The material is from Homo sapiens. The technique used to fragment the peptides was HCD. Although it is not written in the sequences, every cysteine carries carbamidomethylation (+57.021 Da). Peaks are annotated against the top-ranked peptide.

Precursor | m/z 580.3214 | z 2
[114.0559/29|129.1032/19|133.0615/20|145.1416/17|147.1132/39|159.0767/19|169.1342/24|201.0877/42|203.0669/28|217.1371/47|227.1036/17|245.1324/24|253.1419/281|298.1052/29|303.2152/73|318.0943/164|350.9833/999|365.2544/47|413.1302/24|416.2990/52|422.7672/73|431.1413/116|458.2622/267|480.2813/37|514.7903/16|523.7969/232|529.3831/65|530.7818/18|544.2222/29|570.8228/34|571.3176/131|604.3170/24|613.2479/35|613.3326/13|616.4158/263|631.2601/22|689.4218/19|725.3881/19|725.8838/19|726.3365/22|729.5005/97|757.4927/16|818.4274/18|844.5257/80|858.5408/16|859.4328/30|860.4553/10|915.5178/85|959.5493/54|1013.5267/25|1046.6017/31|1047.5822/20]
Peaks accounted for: 147.1132 = y1 +K, 303.2152 = y2 +R, 416.2990 = y3 +I, 529.3831 = y4 +L, 616.4158 = y5 +S, 729.5005 = y6 +L, 365.2544 = y6^2, 844.5257 = y7 +D, 422.7672 = y7^2, 959.5493 = y8 +D, 480.2813 = y8^2, 523.7969 = y9^2 +S, 114.0559 = b1 +(+42.01)-A, 201.0877 = b2 +S, 431.1413 = b4 +DD, 544.2222 = b5 +L, 631.2601 = b6 +S, 1013.5267 = b9 +LIR, 129.1032 = y1-H2O, 514.7903 = y9-H2O^2, 298.1052 = b3-H2O, 413.1302 = b4-H2O, 613.2479 = b6-H2O, 726.3365 = b7-H2O, 571.3176 = parent-H2O^2, 203.0669 = internal SD, 318.0943 = internal SDD
Putative peptide: (+42.01)-ASDDLSLIRK (0.99)
Modifications: acetylation on the N-terminus; Matched intensity: 47%; Protein's organism: Homo sapiens; Precursor neutral mass: 1158.628 Da